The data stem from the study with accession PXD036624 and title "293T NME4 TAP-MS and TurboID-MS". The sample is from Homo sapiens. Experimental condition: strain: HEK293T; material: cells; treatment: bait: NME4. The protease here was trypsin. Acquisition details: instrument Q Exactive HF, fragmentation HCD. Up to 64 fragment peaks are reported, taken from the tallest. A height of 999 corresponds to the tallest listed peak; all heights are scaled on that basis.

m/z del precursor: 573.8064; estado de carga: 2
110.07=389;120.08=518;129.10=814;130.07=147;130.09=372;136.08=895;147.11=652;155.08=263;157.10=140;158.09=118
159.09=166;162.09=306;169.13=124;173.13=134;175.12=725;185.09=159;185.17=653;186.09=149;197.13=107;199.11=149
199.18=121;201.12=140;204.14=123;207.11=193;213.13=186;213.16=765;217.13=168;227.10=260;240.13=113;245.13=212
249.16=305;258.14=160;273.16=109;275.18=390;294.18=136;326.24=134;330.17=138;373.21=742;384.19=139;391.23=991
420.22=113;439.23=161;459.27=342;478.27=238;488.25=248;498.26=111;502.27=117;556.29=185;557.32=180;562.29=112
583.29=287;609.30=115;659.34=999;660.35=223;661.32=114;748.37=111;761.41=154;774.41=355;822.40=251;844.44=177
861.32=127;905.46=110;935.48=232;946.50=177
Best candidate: [+26.0157]-LYDKIDPEK
Chance of being right: 0.35
Fragment annotation: y1-H2O 129.10, y1-NH3 130.09, immonium Y 136.08, y1 147.11, y2-H2O 258.14, a2 275.18, y3 373.21, b6 774.41, y7 844.44